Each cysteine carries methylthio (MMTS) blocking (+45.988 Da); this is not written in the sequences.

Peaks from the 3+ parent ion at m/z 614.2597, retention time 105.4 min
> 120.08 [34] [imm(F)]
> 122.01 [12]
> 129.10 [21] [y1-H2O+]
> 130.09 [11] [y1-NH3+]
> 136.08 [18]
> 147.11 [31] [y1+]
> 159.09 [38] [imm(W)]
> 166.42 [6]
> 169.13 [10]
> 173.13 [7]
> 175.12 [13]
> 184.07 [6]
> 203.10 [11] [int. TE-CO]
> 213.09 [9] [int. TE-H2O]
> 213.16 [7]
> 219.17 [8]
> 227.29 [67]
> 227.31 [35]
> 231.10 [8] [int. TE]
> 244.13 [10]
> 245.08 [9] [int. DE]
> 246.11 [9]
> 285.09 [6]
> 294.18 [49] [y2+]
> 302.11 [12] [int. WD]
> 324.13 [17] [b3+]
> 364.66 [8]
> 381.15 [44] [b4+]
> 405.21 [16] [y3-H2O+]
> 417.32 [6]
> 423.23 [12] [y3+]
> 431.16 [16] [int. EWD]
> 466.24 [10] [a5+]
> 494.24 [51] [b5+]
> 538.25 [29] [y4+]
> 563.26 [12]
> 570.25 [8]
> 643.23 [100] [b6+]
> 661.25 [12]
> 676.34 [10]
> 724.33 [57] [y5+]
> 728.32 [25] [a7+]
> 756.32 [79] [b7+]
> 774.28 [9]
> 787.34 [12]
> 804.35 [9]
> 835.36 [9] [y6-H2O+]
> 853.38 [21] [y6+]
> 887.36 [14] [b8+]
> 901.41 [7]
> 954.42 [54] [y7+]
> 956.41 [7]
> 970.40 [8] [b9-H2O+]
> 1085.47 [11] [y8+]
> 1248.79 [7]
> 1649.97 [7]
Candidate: DAHGICIMTEWDEFK
Posterior probability: 99%
Formula: C80H117N19O25S3 | Matched intensity: 71% | Backbone bonds with an ion: 12 of 14 | Measured neutral mass: 1839.757 Da | Order not fixed by the main ion series: D1-H3

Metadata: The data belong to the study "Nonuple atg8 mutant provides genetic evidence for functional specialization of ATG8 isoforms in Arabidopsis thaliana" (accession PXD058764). Organism: Arabidopsis thaliana. Experimental condition: strain: Col-0; material: seedlings, 7-day-old; extract: streptavidin pull-down of biotinylated proteins, on-bead trypsin digest. The protease used was trypsin. Instrument: Orbitrap Exploris 480 (fragmentation by HCD).